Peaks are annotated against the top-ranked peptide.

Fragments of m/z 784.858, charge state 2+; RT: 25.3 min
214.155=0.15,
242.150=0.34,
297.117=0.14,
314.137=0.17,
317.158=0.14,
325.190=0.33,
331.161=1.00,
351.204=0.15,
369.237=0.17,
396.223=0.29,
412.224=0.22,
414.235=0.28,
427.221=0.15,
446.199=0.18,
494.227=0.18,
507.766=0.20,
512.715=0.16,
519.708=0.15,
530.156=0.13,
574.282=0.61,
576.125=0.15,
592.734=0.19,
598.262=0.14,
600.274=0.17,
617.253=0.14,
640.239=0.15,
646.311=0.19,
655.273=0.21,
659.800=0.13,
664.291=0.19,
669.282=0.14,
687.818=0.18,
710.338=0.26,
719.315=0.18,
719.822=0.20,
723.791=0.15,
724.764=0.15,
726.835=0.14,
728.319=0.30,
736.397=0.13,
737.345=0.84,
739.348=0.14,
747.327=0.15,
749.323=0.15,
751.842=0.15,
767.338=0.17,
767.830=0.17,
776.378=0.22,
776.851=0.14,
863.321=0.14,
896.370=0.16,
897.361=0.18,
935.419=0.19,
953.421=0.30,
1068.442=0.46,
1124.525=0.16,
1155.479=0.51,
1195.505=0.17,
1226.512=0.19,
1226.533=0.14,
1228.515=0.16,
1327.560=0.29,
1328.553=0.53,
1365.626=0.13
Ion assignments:
  331.161 y3 +PTN
  574.282 y5 +KD
  737.345 y6 +Y
  953.421 y8 +ES
  1068.442 y9 +D
  1155.479 y10 +S
  1226.512 y11 +A
  1327.560 y12 +T
  664.291 y12^2
  728.319 y13^2 +Q
  242.150 b2 +LQ
  414.235 b4 +TA
  314.137 y3-NH3
  935.419 y8-H2O
  655.273 y12-H2O^2
  719.315 y13-H2O^2
  325.190 b3-H2O
  396.223 b4-H2O
  659.800 b12-NH3^2
  214.155 a2
  494.227 internal-SYKD
  719.822 y13-H2O^2+i
Plausible peptides:
1. LQTASDESYKDPTN	99%
Mods: none; Monoisotopic mass: 1567.7002 Da; Cleavages seen: 9 of 13; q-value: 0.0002; Protein: Spectrin alpha chain, non-erythrocytic 1 (SPTAN1, Q13813); Position in protein: 1571-1584; Protein's organism: Homo sapiens; Neutral mass: 1567.701 Da; Order taken from the database: E7-S8, K10-D11, P12-N14

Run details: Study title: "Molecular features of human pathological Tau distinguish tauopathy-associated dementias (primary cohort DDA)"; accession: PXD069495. Sample: Homo sapiens. The peptides come from proteins digested with trypsin. MS/MS acquired on timsTOF Pro.